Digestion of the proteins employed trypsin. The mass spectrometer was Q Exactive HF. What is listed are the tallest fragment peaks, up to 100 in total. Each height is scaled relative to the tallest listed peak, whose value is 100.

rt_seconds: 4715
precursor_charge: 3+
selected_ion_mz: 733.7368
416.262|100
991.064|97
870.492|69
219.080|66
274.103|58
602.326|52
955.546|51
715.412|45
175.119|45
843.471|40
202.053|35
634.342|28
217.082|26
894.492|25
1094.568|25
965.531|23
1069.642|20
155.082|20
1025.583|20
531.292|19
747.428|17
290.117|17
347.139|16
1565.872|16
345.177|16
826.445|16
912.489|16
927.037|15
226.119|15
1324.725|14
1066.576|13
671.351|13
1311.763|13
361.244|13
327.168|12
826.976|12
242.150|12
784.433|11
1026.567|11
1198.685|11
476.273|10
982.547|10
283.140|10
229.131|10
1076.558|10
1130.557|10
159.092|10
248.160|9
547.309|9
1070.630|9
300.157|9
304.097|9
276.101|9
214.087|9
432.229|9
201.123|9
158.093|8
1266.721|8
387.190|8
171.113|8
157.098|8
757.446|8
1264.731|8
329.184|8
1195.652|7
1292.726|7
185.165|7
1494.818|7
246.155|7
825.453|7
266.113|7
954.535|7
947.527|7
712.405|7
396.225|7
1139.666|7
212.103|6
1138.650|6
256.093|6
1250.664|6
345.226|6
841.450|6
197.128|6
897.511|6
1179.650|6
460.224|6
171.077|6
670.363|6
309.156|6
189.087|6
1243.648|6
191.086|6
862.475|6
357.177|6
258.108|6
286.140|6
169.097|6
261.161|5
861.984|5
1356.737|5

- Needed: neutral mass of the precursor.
  2198.189 Da. Working: subtract the proton mass 1.00728 from the m/z, then multiply by 3.

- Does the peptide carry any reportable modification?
  Yes - oxidation on M2.

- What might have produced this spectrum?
  AM(+15.99)AGISANRLELLQIADAVAR
Posterior probability: 0.99
Next best: -

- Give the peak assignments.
  y1 = 175.119 | y2 = 246.155 | y3 = 345.226 | y4 = 416.262 | y5 = 531.292 | y6 = 602.326 | y7 = 715.412 | y8 = 843.471 | y10 = 1069.642 | y11 = 1198.685 | y12 = 1311.763 | y15++ = 826.976 | y16++ = 870.492 | y17++ = 927.037 | y18++ = 955.546 | y19++ = 991.064 | b2 = 219.080 | b3 = 290.117 | b4 = 347.139 | b5 = 460.224 | b11 = 1130.557 | b12 = 1243.648 | b13 = 1356.737 | y1-NH3 = 158.093 | y2-NH3 = 229.131 | y8-H2O = 825.453 | y8-NH3 = 826.445 | y16-NH3++ = 861.984 | y19-NH3++ = 982.547 | b2-CH4SO = 155.082 | b3-CH4SO = 226.119 | b4-CH4SO = 283.140 | b5-CH4SO = 396.225 | b12-CH4SO = 1179.650 | b13-CH4SO = 1292.726 | b13-NH3++ = 670.363 | a2 = 191.086 | a5 = 432.229 | prec-CH4SO+++ = 712.405 | GI internal = 171.113 | IS internal = 201.123 | LQ internal = 242.150 | ADA internal = 258.108 | M(+15.99)AG internal = 276.101 | DAV internal = 286.140 | IAD internal = 300.157 | AGIS internal = 329.184 | ADAV internal = 357.177